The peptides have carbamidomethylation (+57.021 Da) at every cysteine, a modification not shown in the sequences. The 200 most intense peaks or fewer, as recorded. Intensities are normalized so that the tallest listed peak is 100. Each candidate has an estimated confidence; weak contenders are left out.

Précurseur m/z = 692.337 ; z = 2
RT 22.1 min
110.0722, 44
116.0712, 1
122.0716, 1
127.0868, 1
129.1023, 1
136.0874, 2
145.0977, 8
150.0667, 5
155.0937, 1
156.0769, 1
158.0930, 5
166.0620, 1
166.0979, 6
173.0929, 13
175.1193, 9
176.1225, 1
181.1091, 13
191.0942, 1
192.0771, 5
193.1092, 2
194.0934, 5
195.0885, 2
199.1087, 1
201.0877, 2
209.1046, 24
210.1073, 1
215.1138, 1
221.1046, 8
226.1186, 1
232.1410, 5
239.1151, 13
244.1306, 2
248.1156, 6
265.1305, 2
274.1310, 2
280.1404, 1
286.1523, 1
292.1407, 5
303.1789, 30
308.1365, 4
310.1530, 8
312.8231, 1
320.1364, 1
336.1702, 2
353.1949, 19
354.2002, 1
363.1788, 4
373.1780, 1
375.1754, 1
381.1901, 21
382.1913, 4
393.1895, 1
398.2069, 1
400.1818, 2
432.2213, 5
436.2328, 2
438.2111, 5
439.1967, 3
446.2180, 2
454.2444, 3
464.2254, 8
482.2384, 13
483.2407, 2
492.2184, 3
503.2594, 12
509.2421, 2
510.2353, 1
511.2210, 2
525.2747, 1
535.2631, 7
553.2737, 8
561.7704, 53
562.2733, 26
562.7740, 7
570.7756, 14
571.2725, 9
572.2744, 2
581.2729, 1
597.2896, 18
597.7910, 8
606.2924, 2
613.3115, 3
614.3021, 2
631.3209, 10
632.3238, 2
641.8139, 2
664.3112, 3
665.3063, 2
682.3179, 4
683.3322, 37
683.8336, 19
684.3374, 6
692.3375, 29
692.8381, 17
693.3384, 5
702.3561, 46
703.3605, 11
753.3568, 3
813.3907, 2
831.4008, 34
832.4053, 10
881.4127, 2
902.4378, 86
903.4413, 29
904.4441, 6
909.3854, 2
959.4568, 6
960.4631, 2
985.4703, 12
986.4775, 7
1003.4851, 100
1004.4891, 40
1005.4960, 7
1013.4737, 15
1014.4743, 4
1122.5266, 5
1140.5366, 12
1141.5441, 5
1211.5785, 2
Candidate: TAAHTAEAQAEAGR
Confidence: 0.99
Modified residues: none | Calculated monoisotopic mass: 1382.6539 Da | Intensity explained: 90% | Residues the ladder does not order: none
Explained peaks: y1+ (175.1193) | y2+ (232.1410) | y3+ (303.1789) | y4+ (432.2213) | y5+ (503.2594) | y6+ (631.3209) | y7+ (702.3561) | y8+ (831.4008) | y9+ (902.4378) | y10+ (1003.4851) | y11+ (1140.5366) | y11++ (570.7756) | y12+ (1211.5785) | y12++ (606.2924) | y13++ (641.8139) | b2+ (173.0929) | b3+ (244.1306) | b4+ (381.1901) | b5+ (482.2384) | b6+ (553.2737) | b7+ (682.3179) | b8+ (753.3568) | b9+ (881.4127) | y1-NH3+ (158.0930) | y2-NH3+ (215.1138) | y3-NH3+ (286.1523) | y6-H2O+ (613.3115) | y8-H2O+ (813.3907) | y10-H2O+ (985.4703) | y11-H2O+ (1122.5266) | y11-H2O++ (561.7704) | y12-H2O++ (597.2896) | b3-H2O+ (226.1186) | b4-H2O+ (363.1788) | b5-H2O+ (464.2254) | b6-H2O+ (535.2631) | b7-H2O+ (664.3112) | a2+ (145.0977) | a4+ (353.1949) | a5+ (454.2444) | precursor-H2O++ (683.3322) | precursor++ (692.3375) | AH-CO internal (181.1091) | AE internal (201.0877) | AH internal (209.1046) | HT-H2O internal (221.1046) | HT internal (239.1151) | AAH internal (280.1404) | AHT-H2O internal (292.1407) | AHT internal (310.1530) | AEAQ internal (400.1818) | HTAE internal (439.1967) | immonium H (110.0722) | y1+ isotope (176.1225) | AH internal isotope (210.1073) | a4+ isotope (354.2002) | b4+ isotope (382.1913) | b5+ isotope (483.2407) | y11-H2O++ isotope (562.2733) | y11-H2O++ 2nd isotope (562.7740) | y11++ isotope (571.2725) | y12-H2O++ isotope (597.7910) | y6+ isotope (632.3238) | precursor-H2O++ isotope (683.8336) | precursor-H2O++ 2nd isotope (684.3374) | precursor++ isotope (692.8381) | precursor++ 2nd isotope (693.3384) | y7+ isotope (703.3605) | y8+ isotope (832.4053) | y9+ isotope (903.4413) | y9+ 2nd isotope (904.4441) | y10-H2O+ isotope (986.4775) | y10+ isotope (1004.4891) | y10+ 2nd isotope (1005.4960) | y11+ isotope (1141.5441)

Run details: Sample source (organism): Homo sapiens. Fragmentation | HCD.